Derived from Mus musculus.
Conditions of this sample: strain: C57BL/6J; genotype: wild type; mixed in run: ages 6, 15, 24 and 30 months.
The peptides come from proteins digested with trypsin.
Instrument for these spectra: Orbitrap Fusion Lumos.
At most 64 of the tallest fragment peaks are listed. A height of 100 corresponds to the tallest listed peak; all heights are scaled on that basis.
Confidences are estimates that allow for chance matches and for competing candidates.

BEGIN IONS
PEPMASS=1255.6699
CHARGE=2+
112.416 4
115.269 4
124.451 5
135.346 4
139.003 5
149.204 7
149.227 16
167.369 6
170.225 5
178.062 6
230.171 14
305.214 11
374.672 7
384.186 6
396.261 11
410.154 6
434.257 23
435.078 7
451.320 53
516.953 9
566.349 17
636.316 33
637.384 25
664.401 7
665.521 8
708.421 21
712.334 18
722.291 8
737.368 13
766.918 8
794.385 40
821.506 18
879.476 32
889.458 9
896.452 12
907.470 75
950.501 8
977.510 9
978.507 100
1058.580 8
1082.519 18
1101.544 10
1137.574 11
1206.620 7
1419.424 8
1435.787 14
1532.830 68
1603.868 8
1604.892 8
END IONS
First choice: (tmtpro)-ESDTGLAPPALW(diox)DLAADK(tmtpro), 85%
Modified residues: a TMTpro tag on the N-terminus, dioxidation on W12 and a TMTpro tag on K18
Precursor mass error: +2.2 ppm
Matched intensity: 72%
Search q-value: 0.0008
Source protein: 26S proteasome regulatory subunit 7 (Psmc2, P46471)
Position in protein: 67-84
Precursor neutral mass: 2509.325 Da
Peak identities: 978.51 -> b7, 907.47 -> b6, 1532.83 -> y11, 451.32 -> y1, 794.39 -> b5, 636.32 -> b3, 879.48 -> a6, 637.38 -> y3, 434.26 -> b1, 708.42 -> y4, 821.51 -> y5, 712.33 -> internal PPALW(diox)D, 566.35 -> y2, 1435.79 -> y10, 737.37 -> b4, 305.21 -> whole tag, 1137.57 -> y7-NH3, 889.46 -> b6-H2O, 766.92 -> y11²⁺, 1603.87 -> y12